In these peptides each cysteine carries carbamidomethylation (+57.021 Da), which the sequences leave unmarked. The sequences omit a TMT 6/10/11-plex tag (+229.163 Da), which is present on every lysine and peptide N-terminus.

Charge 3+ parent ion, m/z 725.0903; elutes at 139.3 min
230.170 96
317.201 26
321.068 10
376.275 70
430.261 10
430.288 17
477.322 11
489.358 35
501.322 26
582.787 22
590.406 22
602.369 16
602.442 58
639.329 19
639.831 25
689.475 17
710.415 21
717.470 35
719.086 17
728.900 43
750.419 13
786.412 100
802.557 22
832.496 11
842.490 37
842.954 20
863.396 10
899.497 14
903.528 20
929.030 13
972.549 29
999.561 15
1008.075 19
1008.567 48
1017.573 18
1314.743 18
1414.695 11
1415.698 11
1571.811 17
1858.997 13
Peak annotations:
y1 +K: 376.275
y2 +L: 489.358
y3 +L: 602.442
y4 +D: 717.470
y5 +D: 832.496
y6 +A: 903.528
y7 +N: 1017.573
y10 +PTV: 1314.743
y15(2+): 929.030
b1 +S: 317.201
b2 +L: 430.288
b3 +A: 501.322
b4 +T: 602.369
b6(2+) +TR: 430.261
b12(2+): 728.900
b13 +D: 1571.811
b13(2+): 786.412
b14(2+) +L: 842.954
b15(2+) +L: 899.497
y7-H2O: 999.561
b6-NH3: 842.490
parent-H2O(3+): 719.086
cleaved tag: 230.170
Rank 1: SLATTRPTVNADDLLK (prob. 99%)
Calculated mass: 2172.2520 Da
Mass error: -1.3 ppm
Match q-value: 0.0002
Taxon: Homo sapiens

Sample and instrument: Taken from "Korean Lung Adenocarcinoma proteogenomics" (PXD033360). Sample organism: Homo sapiens. Protein digestion was performed with trypsin. The instrument was Q Exactive, and the fragmentation method was HCD.